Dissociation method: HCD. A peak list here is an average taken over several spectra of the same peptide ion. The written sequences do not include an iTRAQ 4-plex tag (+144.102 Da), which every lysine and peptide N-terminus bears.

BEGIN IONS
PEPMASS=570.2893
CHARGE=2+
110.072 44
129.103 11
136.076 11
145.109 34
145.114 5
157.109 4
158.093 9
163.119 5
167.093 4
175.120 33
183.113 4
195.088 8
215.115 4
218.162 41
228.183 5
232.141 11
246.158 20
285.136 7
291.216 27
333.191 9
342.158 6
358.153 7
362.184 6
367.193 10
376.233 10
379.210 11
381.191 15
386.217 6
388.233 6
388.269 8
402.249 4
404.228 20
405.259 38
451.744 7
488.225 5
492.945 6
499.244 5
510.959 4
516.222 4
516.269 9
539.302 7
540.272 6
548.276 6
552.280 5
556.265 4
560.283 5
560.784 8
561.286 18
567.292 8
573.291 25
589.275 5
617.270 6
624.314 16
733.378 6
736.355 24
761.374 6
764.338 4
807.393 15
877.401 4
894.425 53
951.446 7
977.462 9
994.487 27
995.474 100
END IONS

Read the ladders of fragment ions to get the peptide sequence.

A neutral mass of 1138.564 Da follows from the precursor at m/z 570.2893 with charge 2+.

y ladder from the C-terminus, baseline water + proton = 19.018:
y1 175.120: +156.102 = R
y2 232.141: +57.021 = G
y3 379.210: +147.069 = F
y4 516.269: +137.059 = H
y5 573.291: +57.022 = G
y6 736.355: +163.064 = Y
y7 807.393: +71.038 = A
y8 894.425: +87.032 = S
From the last y ion to the intact peptide (MH+): 245.15 = T with the terminal +144.10

b ions: N-terminus first, starting mass one proton (1.007):
b1 246.158: +245.151 = T with the terminal +144.10
b2 333.191: +87.033 = S
b3 404.228: +71.037 = A
b4 567.292: +163.064 = Y
b5 624.314: +57.022 = G
b6 761.374: +137.060 = H
MH+ less water exceeds the last b ion by 360.19, corresponding to an unassigned stretch

Peptide match TSAYGHFGR; calc. mass 1138.564 Da.

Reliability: 0.99
What each peak is:
894.425,y8
110.072,Imm-H
218.162,a1
145.109,tag ion
175.120,y1
573.291,y5
736.355,y6
404.228,b3
246.158,b1
561.286,precursor-H2O(2+)
624.314,b5
807.393,y7
381.191,b6(2+)
136.076,Imm-Y
232.141,y2
379.210,y3
376.233,a3
516.269,y4
158.093,y1-NH3
333.191,b2
567.292,b4
195.088,internal GH
539.302,a4
285.136,internal HF
358.153,internal YGH
733.378,a6
362.184,y3-NH3
342.158,internal GHF
761.374,b6
386.217,b3-H2O
499.244,y4-NH3
167.093,internal GH-CO
215.115,y2-NH3
157.109,y1-H2O
877.401,y8-NH3
556.265,y5-NH3